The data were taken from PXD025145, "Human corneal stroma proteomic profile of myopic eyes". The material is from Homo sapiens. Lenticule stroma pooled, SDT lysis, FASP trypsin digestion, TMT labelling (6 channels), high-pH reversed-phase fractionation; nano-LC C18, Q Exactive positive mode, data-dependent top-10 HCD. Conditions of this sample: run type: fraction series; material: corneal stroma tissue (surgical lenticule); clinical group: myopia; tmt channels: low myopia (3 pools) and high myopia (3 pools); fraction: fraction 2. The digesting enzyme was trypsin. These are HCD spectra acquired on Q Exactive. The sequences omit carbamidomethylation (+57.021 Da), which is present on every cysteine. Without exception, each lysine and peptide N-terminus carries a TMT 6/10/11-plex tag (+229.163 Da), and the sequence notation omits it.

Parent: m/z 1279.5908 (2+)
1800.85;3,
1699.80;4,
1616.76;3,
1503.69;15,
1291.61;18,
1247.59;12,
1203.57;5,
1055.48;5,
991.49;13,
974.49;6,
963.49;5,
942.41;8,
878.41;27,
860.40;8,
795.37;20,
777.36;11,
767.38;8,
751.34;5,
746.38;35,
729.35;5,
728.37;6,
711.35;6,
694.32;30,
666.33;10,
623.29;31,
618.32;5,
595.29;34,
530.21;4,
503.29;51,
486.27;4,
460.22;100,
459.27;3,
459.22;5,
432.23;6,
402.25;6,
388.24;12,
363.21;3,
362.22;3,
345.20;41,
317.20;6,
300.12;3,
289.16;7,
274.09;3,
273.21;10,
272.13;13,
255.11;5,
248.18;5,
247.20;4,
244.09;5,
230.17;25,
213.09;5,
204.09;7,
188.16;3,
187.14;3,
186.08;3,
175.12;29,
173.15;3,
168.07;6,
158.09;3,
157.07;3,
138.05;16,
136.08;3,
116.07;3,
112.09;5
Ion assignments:
460.22 b2
503.29 y4
345.20 b1
746.38 y6
595.29 a3
623.29 b3
694.32 b4
175.12 y1
878.41 b6-CH4SO
230.17 intact tag
795.37 b5
1291.61 y11
1503.69 y13
991.49 b7-CH4SO
272.13 y2-NH3
1247.59 precursor-CH4SO 2+
777.36 b5-H2O
666.33 a4
942.41 b6
767.38 a5
289.16 y2
974.49 y8
317.20 a1
402.25 y3
728.37 y6-H2O
432.23 a2
729.35 y6-NH3
1203.57 b9-CH4SO
1055.48 b7
244.09 DQ internal
112.09 Imm-R-NH3
618.32 y5
213.09 PD internal
530.21 PDSTE internal
1699.80 y15-CH4SO
486.27 y4-NH3
158.09 y1-NH3
1800.85 y16-CH4SO
300.12 PDS internal
1616.76 y14
136.08 Imm-Y
Candidate: N[Deamidated]DYATM[Oxidation]LPDSTEIDQDTINR - near certain
Formula: C103[13C]4H169N26[15N]O43S
Calculated monoisotopic mass: 2557.1693 Da
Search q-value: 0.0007
Precursor neutral mass: 2557.167 Da